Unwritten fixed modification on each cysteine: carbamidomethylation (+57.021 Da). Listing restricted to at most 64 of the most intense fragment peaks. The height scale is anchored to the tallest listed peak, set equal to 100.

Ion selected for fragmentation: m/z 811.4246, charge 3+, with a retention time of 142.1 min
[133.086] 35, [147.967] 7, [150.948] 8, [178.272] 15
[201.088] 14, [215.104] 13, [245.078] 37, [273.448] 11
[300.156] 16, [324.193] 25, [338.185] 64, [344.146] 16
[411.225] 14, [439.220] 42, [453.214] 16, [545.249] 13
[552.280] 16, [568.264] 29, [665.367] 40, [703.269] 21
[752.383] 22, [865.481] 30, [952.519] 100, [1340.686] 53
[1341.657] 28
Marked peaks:
201.09,AE internal
215.10,VD internal
245.08,DE internal
300.16,AEV internal
324.19,b3
338.19,y2
344.15,VDE internal
411.23,a4
439.22,b4
453.21,y3
552.28,y4
568.26,b5
665.37,y5
752.38,b7
865.48,y7
952.52,y8
Ranked matches:
1. [Gln->pyro-Glu]-QLVDEIAEVLSNSVSTVIVDYR, probability 90%
Modifications: cyclisation to pyroglutamate on the N-terminus; Monoisotopic mass: 2431.2482 Da; Error: +1.5 ppm; Intensity explained: 72%; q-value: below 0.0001; Protein match: Large ribosomal subunit protein uL10 (rplJ, P66048); Protein positions: 10-31; Species: Staphylococcus aureus; Observed mass: 2431.252 Da

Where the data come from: Sample: Staphylococcus aureus. Proteolysis: trypsin. The peptides were measured on Orbitrap Fusion Lumos.